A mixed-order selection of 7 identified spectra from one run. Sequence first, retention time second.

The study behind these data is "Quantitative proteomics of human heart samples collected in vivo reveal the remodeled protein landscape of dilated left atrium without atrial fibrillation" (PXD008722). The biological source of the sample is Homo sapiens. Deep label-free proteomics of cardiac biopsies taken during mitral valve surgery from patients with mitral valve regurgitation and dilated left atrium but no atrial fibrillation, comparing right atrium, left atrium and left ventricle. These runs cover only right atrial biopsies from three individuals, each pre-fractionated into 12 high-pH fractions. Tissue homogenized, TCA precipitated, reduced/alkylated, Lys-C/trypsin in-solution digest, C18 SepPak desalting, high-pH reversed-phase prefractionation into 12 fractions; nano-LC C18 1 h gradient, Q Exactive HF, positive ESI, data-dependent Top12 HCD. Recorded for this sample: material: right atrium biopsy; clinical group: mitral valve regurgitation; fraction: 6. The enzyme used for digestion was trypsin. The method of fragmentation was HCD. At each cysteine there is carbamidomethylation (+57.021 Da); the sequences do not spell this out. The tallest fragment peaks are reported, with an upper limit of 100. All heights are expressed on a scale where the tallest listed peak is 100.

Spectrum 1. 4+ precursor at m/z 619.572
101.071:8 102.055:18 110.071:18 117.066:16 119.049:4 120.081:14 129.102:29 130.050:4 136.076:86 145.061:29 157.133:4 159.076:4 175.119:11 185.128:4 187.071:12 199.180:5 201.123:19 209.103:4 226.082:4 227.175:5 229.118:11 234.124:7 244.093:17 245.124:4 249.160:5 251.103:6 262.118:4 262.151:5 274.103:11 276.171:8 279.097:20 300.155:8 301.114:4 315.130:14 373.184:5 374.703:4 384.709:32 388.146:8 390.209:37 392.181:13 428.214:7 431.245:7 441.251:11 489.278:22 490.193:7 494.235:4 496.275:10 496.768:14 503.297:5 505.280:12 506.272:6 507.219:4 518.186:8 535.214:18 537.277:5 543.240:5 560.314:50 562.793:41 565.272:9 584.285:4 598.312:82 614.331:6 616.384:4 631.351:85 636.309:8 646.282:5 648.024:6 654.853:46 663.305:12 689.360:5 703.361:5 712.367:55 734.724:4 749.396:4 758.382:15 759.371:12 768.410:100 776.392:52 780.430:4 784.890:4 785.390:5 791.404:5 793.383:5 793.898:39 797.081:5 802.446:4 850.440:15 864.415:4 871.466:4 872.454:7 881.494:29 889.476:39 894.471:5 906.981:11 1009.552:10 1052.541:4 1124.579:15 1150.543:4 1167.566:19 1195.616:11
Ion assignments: y1 +R at 175.119 | y2 +S at 262.151 | y4 +GA at 390.209 | y5 +V at 489.278 | y6 +A at 560.314 | y7 +A at 631.351 | y8 +H at 768.410 | y8²⁺ at 384.709 | y9 +L at 881.494 | y9²⁺ at 441.251 | y10 +Q at 1009.552 | y10²⁺ at 505.280 | y11 +D at 1124.579 | y11²⁺ at 562.793 | y12 +A at 1195.616 | y12²⁺ at 598.312 | y13²⁺ +L at 654.853 | y14²⁺ +D at 712.367 | y15²⁺ +Y at 793.898 | y16²⁺ +L at 850.440 | y17²⁺ +L at 906.981 | y20³⁺ +NFK at 734.724 | b2 +SG at 145.061 | b3 +E at 274.103 | b4 +N at 388.146 | b5 +F at 535.214 | b6 +K at 663.305 | b7 +L at 776.392 | b8 +L at 889.476 | b9 +Y at 1052.541 | b10 +D at 1167.566 | b10²⁺ at 584.285 | y2-NH3 at 245.124 | y4-NH3 at 373.184 | y7-NH3 at 614.331 | y10-H2O²⁺ at 496.275 | y10-NH3²⁺ at 496.768 | y14-H2O²⁺ at 703.361 | y15-H2O²⁺ at 784.890 | y15-NH3²⁺ at 785.390 | b5-NH3 at 518.186 | b6-NH3 at 646.282 | b7-H2O at 758.382 | b7-NH3 at 759.371 | b8-H2O at 871.466 | b8-NH3 at 872.454 | b10-NH3 at 1150.543 | a2 at 117.066 | a5 at 507.219 | internal LA-CO at 157.133 | internal AS at 159.076 | internal LA at 185.128 | internal GE at 187.071 | internal LL-CO at 199.180 | internal DL-CO at 201.123 | internal HA at 209.103 | internal EN-H2O at 226.082 | internal LL at 227.175 | internal DL at 229.118 | internal NF-CO at 234.124 | internal EN at 244.093 | internal YD-CO at 251.103 | internal NF at 262.118 | internal FK at 276.171 | internal YD at 279.097 | internal DLA at 300.155 | internal GEN at 301.114 | internal ADQ at 315.130 | internal LYD at 392.181 | internal LADQ at 428.214 | internal DQLH at 494.235 | internal NFKL at 503.297 | imm(Q) at 101.071 | imm(E) at 102.055 | imm(H) at 110.071 | imm(F) at 120.081 | imm(Y) at 136.076
Peptide: SGENFKLLYDLADQLHAAVGASR, probability 99%
Retention time: 55.0 min

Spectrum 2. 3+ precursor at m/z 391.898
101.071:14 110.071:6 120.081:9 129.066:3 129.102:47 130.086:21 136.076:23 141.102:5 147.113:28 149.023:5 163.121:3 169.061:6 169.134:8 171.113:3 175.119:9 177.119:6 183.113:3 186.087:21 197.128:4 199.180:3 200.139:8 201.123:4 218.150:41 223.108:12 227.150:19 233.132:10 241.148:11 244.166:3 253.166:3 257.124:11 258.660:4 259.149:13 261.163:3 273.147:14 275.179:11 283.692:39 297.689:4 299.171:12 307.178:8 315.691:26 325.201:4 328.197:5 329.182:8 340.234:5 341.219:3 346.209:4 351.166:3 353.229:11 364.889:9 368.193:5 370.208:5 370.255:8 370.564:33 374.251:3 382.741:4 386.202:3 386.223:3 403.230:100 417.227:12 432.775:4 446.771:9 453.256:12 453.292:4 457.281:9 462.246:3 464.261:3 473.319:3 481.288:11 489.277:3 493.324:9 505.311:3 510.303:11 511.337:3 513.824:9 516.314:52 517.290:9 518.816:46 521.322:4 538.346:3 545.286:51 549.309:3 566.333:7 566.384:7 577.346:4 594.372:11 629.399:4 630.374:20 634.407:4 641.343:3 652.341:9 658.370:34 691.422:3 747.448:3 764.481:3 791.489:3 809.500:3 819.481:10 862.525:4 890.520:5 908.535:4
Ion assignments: y1 +K at 147.113 | y2 +A at 218.150 | y3 +Q at 346.209 | y4 +G at 403.230 | y5 +I at 516.314 | y5²⁺ at 258.660 | y6 +I at 629.399 | y8²⁺ +RQ at 457.281 | y9²⁺ +L at 513.824 | b3 +M(+15.99)LR at 417.227 | b4 +Q at 545.286 | b4²⁺ at 273.147 | b5 +I at 658.370 | y1-H2O at 129.102 | y1-NH3 at 130.086 | y2-H2O at 200.139 | y2-NH3 at 201.123 | y3-H2O at 328.197 | y3-NH3 at 329.182 | y4-NH3 at 386.202 | y9-NH3²⁺ at 505.311 | b2-CH4SO at 197.128 | b3-CH4SO at 353.229 | b4-CH4SO at 481.288 | b5-CH4SO at 594.372 | b5-NH3 at 641.343 | b7-CH4SO at 764.481 | a2 at 233.132 | a4 at 517.290 | a5 at 630.374 | precursor-CH4SO³⁺ at 370.564 | precursor-NH3³⁺ at 386.223 | internal GQA at 257.124 | internal IGQ at 299.171 | internal IGQA at 370.208 | internal LRQI at 511.337 | imm(Q) at 101.071
Peptide: M(+15.99)LRQIIGQAK, probability 99%
Retention time: 17.1 min

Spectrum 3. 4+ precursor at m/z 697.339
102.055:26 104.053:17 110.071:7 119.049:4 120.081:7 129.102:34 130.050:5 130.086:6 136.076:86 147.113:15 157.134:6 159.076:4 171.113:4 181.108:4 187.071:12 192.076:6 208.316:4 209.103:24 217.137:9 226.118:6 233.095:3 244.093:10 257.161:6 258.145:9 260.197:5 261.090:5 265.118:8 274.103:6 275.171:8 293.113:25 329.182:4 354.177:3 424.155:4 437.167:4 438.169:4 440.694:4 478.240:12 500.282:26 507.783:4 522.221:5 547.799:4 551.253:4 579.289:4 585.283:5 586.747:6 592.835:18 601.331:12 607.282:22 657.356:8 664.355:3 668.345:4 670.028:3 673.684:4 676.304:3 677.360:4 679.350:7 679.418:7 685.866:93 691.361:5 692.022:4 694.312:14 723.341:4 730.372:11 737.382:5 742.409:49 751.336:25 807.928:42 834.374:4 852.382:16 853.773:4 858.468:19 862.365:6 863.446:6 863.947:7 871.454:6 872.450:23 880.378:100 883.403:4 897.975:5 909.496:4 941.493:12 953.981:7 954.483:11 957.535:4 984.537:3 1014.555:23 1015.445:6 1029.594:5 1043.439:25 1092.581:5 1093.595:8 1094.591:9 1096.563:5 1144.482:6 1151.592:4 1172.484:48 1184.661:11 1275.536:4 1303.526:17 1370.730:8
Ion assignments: y1 +K at 147.113 | y2 +Q at 275.171 | y4 +PQ at 500.282 | y5 +T at 601.331 | y6 +E at 730.372 | y7 +K at 858.468 | y8 +V at 957.535 | y9 +G at 1014.555 | y9²⁺ at 507.783 | y11 +GL at 1184.661 | y11²⁺ at 592.835 | y12²⁺ +E at 657.356 | y13 +G at 1370.730 | y13²⁺ at 685.866 | y14²⁺ +L at 742.409 | y15²⁺ +M at 807.928 | y16²⁺ +E at 872.450 | y17²⁺ +Y at 953.981 | b4 at 478.240 | b5 +E at 607.282 | b6 +S at 694.312 | b7 +G at 751.336 | b8 +E at 880.378 | b8²⁺ at 440.694 | b9 +Y at 1043.439 | b9²⁺ at 522.221 | b10 +E at 1172.484 | b10²⁺ at 586.747 | b11 +M at 1303.526 | y1-H2O at 129.102 | y1-NH3 at 130.086 | y2-H2O at 257.161 | y2-NH3 at 258.145 | y13-NH3²⁺ at 677.360 | y16-H2O²⁺ at 863.446 | b6-H2O at 676.304 | b8-H2O at 862.365 | a5 at 579.289 | a7 at 723.341 | a8 at 852.382 | a9 at 1015.445 | a10 at 1144.482 | a11 at 1275.536 | internal TG at 159.076 | internal LG at 171.113 | internal GE at 187.071 | internal PQ at 226.118 | internal EM-CO at 233.095 | internal GEG at 244.093 | internal EM at 261.090 | internal YE-CO at 265.118 | internal ESG at 274.103 | internal YE at 293.113 | internal PQQ at 354.177 | internal YEM at 424.155 | internal GYES at 437.167 | imm(E) at 102.055 | imm(M) at 104.053 | imm(Y) at 136.076 | y16-H2O²⁺ iso1 at 863.947 | y17²⁺ iso1 at 954.483
Peptide: RTGYESGEYEMLGEGLGVKETPQQK, probability 99%
Retention time: 36.4 min

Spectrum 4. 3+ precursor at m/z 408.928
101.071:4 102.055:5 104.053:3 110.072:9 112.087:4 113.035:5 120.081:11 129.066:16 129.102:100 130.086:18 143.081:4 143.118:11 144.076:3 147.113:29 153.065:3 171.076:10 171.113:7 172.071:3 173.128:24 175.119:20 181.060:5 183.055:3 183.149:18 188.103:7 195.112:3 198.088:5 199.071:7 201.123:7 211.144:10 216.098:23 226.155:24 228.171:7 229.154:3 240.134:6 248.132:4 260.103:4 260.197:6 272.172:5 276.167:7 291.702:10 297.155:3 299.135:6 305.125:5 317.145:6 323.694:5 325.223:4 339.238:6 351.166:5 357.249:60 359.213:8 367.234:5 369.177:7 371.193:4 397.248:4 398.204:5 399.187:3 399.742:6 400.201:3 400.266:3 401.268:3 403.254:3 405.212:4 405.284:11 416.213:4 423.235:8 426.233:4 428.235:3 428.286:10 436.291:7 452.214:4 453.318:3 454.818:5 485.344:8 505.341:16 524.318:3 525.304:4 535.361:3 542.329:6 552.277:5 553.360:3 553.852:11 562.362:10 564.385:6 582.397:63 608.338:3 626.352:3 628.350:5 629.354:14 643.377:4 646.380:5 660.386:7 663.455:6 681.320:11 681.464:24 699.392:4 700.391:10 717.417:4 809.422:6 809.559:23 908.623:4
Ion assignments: y1 +K at 147.113 | y2 +I at 260.197 | y3 +P at 357.249 | y4 +K at 485.344 | y5 +P at 582.397 | y5²⁺ at 291.702 | y6 +V at 681.464 | y7 +K at 809.559 | y7²⁺ at 405.284 | y8 +V at 908.623 | y8²⁺ at 454.818 | y9²⁺ +T at 505.341 | y10²⁺ +N at 562.362 | b2 +TN at 216.098 | b3 +T at 317.145 | b4 +V at 416.213 | b6 +KV at 643.377 | y1-H2O at 129.102 | y1-NH3 at 130.086 | y3-H2O at 339.238 | y10-H2O²⁺ at 553.360 | y10-NH3²⁺ at 553.852 | b2-H2O at 198.088 | b2-NH3 at 199.071 | b3-H2O at 299.135 | b4-H2O at 398.204 | b4-NH3 at 399.187 | b6-NH3 at 626.352 | a2 at 188.103 | precursor-NH3³⁺ at 403.254 | internal TV-CO at 173.128 | internal PI-CO at 183.149 | internal TV at 201.123 | internal PI at 211.144 | internal PK at 226.155 | internal VK at 228.171 | internal KVP at 325.223 | internal TVKV at 428.286 | internal PKPI at 436.291 | internal KVPK at 453.318
Peptide: TNTVKVPKPIK, probability 99%
Retention time: 15.2 min

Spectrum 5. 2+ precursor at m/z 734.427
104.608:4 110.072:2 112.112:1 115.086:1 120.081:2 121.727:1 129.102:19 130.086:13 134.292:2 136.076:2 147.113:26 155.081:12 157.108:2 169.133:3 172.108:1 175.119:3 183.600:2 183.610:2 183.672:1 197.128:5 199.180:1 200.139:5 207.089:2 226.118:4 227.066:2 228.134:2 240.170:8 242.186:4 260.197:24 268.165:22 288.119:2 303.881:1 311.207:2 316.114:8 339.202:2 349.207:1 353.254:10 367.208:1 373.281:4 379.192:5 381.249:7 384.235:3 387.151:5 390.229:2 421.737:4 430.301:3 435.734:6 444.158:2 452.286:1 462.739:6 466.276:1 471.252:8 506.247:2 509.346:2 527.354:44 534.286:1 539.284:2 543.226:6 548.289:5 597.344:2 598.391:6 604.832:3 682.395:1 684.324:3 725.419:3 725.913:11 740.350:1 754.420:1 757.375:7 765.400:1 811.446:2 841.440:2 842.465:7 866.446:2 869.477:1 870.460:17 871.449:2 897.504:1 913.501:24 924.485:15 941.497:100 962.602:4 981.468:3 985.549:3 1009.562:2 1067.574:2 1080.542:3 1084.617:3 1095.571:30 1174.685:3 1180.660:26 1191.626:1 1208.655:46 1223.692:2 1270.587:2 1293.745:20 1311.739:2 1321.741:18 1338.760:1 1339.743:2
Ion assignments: y1 +K at 147.113 | y2 +I at 260.197 | y3 +L at 373.281 | y4 +G at 430.301 | y5 +P at 527.354 | y6 +A at 598.391 | y9 +NCL at 985.549 | y10 +V at 1084.617 | b2 +NI at 228.134 | b3 +R at 384.235 | b5 +VN at 597.344 | b6 +C at 757.375 | b6²⁺ at 379.192 | b7 +L at 870.460 | b7²⁺ at 435.734 | b8 +A at 941.497 | b8²⁺ at 471.252 | b10 +PG at 1095.571 | b10²⁺ at 548.289 | b11 +L at 1208.655 | b11²⁺ at 604.832 | b12 +I at 1321.741 | y1-H2O at 129.102 | y1-NH3 at 130.086 | y2-H2O at 242.186 | y11-NH3 at 1223.692 | b3-NH3 at 367.208 | b4-NH3 at 466.276 | b6-NH3 at 740.350 | b8-NH3²⁺ at 462.739 | b10-H2O²⁺ at 539.284 | b11-NH3 at 1191.626 | a2 at 200.139 | a7 at 842.465 | a8 at 913.501 | a10 at 1067.574 | a11 at 1180.660 | a12 at 1293.745 | precursor-H2O²⁺ at 725.419 | precursor-NH3²⁺ at 725.913 | internal PG at 155.081 | internal APG at 226.118 | internal PGL at 268.165 | internal LAPG at 339.202 | internal PGLI at 381.249
Peptide: NIRVNCLAPGLIK, probability 99%
Retention time: 37.2 min

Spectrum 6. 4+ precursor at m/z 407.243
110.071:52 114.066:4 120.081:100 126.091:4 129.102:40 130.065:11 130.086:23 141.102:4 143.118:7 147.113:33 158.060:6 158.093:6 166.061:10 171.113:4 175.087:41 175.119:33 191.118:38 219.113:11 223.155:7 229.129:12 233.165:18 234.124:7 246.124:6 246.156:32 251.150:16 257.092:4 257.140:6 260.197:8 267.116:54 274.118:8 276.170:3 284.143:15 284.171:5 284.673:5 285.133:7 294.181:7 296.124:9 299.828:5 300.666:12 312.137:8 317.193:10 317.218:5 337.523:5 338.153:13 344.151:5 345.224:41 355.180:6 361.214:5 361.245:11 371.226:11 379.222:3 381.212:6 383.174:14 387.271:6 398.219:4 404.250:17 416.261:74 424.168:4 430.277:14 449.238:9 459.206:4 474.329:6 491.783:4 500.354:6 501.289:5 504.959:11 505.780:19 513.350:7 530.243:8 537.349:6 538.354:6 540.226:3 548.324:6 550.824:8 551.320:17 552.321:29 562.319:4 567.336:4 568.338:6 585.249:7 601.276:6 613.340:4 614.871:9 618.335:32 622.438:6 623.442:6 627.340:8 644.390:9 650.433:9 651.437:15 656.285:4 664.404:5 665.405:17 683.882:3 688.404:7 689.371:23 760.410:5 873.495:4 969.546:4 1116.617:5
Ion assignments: y1 +K at 147.113 | y2 +L at 260.197 | y3 +G at 317.218 | y4 +S at 404.250 | y9²⁺ at 501.289 | y10²⁺ +V at 550.824 | y11²⁺ +K at 614.871 | y12²⁺ +F at 688.404 | y13³⁺ +H at 504.959 | b2 +IH at 251.150 | b3 +F at 398.219 | b8²⁺ at 505.780 | b8³⁺ at 337.523 | b9²⁺ +I at 562.319 | b12²⁺ +VSG at 683.882 | y1-H2O at 129.102 | y1-NH3 at 130.086 | b6-H2O²⁺ at 361.214 | a2 at 223.155 | imm(H) at 110.071 | imm(F) at 120.081
Peptide: IHFKVNRDIVSGLK, probability 99%
Probably mixed in: VRLPALHIAAR, 3+, precursor 406.26. Ions: y1 at 175.119 | y2 at 246.156 | y3 at 317.193 | y4 at 430.277 | b5 at 537.349 | y5 at 567.336 | b6 at 650.433
Retention time: 28.9 min

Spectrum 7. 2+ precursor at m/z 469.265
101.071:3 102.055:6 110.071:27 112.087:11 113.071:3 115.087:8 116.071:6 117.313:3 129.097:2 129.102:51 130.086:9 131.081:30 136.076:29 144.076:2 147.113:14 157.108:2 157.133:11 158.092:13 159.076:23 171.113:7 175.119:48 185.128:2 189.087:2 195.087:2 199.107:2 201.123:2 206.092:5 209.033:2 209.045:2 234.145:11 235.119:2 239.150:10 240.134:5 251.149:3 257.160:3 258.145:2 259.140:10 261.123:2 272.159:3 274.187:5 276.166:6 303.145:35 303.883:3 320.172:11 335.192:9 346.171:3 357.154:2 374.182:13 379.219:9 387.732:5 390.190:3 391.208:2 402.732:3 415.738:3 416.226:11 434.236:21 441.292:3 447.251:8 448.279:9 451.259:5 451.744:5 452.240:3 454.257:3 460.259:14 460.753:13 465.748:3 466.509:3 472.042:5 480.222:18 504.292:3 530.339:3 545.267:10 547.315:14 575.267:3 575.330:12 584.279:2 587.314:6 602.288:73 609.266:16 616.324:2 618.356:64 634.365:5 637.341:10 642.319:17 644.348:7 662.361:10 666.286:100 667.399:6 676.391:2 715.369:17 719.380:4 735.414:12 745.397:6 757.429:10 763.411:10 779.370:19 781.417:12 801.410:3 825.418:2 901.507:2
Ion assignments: y1 +R at 175.119 | y2 +T at 276.166 | y4 +AS at 434.236 | y5 +I at 547.315 | y6 +A at 618.356 | y7²⁺ +R at 387.732 | b2 +YR at 320.172 | b3 +A at 391.208 | b4 +I at 504.292 | b5 +A at 575.330 | b6 +S at 662.361 | b7 +T at 763.411 | y1-H2O at 157.108 | y1-NH3 at 158.092 | y2-NH3 at 259.140 | y3-NH3 at 346.171 | y4-H2O at 416.226 | y7-NH3 at 757.429 | y7-NH3²⁺ at 379.219 | b2-NH3 at 303.145 | b3-NH3 at 374.182 | b6-H2O at 644.348 | b7-H2O at 745.397 | a6 at 634.365 | a7 at 735.414 | precursor-H2O²⁺ at 460.259 | precursor-NH3²⁺ at 460.753 | internal IAS at 272.159 | imm(R-NH3) at 112.087 | imm(Y) at 136.076
Peptide: YRAIASTR, probability 99%
Retention time: 9.1 min